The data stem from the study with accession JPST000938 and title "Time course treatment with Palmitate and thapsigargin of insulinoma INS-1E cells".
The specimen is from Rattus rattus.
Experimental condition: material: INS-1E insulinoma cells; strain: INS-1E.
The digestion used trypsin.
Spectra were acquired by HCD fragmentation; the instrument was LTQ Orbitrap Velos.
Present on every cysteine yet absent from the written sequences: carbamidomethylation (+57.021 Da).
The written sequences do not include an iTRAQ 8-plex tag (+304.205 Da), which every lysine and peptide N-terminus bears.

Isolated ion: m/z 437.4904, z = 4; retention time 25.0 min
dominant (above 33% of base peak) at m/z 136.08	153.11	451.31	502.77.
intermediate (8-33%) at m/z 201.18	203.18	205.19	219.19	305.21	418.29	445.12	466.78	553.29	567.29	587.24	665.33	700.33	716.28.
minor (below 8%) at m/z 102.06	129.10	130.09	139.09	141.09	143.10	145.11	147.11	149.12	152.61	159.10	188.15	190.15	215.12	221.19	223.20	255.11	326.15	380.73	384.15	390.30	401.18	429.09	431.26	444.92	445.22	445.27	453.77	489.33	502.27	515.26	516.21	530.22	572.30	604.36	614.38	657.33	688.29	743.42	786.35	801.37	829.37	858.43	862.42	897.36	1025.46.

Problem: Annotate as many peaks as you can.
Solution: 451.31 y1+ | 614.38 y2+ | 743.42 y3+ | 572.30 y6++ | 665.33 y8++ | 418.29 b1+ | 489.33 b2+ | 604.36 b3+ | 380.73 b4++ | 502.77 b6++ | 567.29 b7++ | 390.30 a1+ | 401.18 int DRE | 516.21 int DRED | 530.22 int REDE | 102.06 Imm-E | 136.08 Imm-Y | 305.21 cleaved tag

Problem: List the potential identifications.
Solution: IADREDEYK [confident, 99%]

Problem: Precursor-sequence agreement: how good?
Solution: Against the calculated m/z of 437.4925, the error is -4.8 ppm.

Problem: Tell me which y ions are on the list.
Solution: y1, y2, y3, y6 and y8.

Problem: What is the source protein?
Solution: Splicing factor 3B subunit 1 (Sf3b1, G3V7T6, Rattus norvegicus), residues 112 to 120; it is shared, with other genes numbering 1.

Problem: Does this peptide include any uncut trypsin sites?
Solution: missed=1; after R4.